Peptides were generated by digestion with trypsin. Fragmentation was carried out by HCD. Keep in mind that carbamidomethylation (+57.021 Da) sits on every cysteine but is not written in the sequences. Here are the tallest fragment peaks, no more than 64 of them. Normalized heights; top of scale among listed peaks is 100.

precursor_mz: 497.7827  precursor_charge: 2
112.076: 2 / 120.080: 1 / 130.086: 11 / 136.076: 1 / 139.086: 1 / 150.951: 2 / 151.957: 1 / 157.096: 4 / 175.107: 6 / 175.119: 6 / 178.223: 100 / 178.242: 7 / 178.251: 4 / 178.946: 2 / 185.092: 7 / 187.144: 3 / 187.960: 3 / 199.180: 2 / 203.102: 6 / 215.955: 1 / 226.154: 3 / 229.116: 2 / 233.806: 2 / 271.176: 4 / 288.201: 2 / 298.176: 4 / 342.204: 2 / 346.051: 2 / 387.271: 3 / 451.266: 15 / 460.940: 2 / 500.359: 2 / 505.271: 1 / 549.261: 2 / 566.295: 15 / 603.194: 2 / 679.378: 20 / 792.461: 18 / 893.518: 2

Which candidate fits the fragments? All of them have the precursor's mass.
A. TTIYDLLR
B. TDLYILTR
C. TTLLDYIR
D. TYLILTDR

Final answer: C, TTLLDYIR. Counting the matched b and y ions gives 6 for A, 2 for B, 8 for C and 2 for D.

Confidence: 0.99
What each peak is:
136.076  immonium Y
175.107  a2
175.119  y1
185.092  b2-H2O
203.102  b2
271.176  y2-NH3
288.201  y2
298.176  b3-H2O
342.204  int LLD
451.266  y3
549.261  y4-NH3
566.295  y4
679.378  y5
792.461  y6
893.518  y7